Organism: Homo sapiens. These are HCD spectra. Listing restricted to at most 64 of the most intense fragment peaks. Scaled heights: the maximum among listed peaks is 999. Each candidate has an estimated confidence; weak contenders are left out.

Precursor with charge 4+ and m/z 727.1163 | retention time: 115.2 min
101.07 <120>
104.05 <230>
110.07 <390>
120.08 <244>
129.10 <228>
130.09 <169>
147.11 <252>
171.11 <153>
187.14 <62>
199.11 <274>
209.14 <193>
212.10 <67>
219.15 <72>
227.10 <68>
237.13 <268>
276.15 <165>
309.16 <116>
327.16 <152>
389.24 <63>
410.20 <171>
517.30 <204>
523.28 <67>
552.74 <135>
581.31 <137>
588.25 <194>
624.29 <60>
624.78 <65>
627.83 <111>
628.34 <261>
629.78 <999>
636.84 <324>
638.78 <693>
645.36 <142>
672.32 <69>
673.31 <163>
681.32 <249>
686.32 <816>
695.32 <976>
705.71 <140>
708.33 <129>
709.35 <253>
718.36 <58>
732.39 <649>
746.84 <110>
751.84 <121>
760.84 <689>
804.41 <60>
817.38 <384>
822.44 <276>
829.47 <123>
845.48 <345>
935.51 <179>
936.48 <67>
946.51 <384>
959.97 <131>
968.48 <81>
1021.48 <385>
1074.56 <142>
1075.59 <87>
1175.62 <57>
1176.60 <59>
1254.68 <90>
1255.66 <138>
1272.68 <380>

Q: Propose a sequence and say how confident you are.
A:
1) HVEDAGVHSGDATLMLPTQTISQGAIEK [very high]

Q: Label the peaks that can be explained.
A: 101.07 = Q immonium | 104.05 = M immonium | 110.07 = H immonium | 129.10 = y1-18 | 130.09 = y1-17 | 147.11 = y1 | 171.11 = internal-PT-28 | 199.11 = internal-PT | 209.14 = a2 | 237.13 = b2 | 276.15 = y2 | 309.16 = internal-PTQ-18 | 327.16 = internal-PTQ | 389.24 = y3 | 517.30 = y5 | 552.74 = b11^2+ | 588.25 = b12^2+ | 627.83 = y12-18^2+ | 629.78 = b13-18^2+ | 636.84 = y12^2+ | 638.78 = b13^2+ | 645.36 = y6 | 686.32 = b14-18^2+ | 695.32 = b14^2+ | 708.33 = b7 | 732.39 = y7 | 751.84 = b15-18^2+ | 760.84 = b15^2+ | 817.38 = b16^2+ | 845.48 = y8 | 946.51 = y9 | 1175.62 = y11 | 1255.66 = y12-17 | 1272.68 = y12

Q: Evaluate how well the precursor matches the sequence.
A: Theoretical m/z = 727.1145, thus error = +2.5 ppm.

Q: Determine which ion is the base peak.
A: m/z 629.78 is labelled b13-18^2+, which refers to the first 13 residues (HVEDAGVHSGDAT), charge 2+ after loss of water.